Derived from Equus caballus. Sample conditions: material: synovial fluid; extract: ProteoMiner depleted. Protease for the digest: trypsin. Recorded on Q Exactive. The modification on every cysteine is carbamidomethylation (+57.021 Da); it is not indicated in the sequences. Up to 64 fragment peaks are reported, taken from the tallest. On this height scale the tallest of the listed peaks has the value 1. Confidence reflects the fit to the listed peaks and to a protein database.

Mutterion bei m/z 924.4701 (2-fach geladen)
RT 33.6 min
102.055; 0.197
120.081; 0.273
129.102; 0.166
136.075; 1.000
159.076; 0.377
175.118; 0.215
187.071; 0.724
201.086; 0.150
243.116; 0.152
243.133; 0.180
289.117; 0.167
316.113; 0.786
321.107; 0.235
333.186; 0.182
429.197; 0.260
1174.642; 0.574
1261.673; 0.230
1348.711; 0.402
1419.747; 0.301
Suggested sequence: DAELASSPELLEFLGTR [99%]
Modified residues: none; Elemental formula: C81H130N20O29; Monoisotopic mass: 1846.9313 Da; Explained intensity: 74%; Bonds covered: 8 of 16; Source protein: HCLS1-binding protein 3 (HS1BP3, F6Q1Z1); Position in protein: 122-138; Neutral mass: 1846.926 Da; Order not fixed by the main ion series: D1-A2, P8-L14, G15-T16
Assignments: imm. E at 102.055; imm. F at 120.081; a(2) at 159.076; y(1) at 175.118; b(2) at 187.071; internal AE at 201.086; internal EL at 243.133; b(3) at 316.113; y(3) at 333.186; b(4) at 429.197; y(10) at 1174.642; y(11) at 1261.673; y(12) at 1348.711; y(13) at 1419.747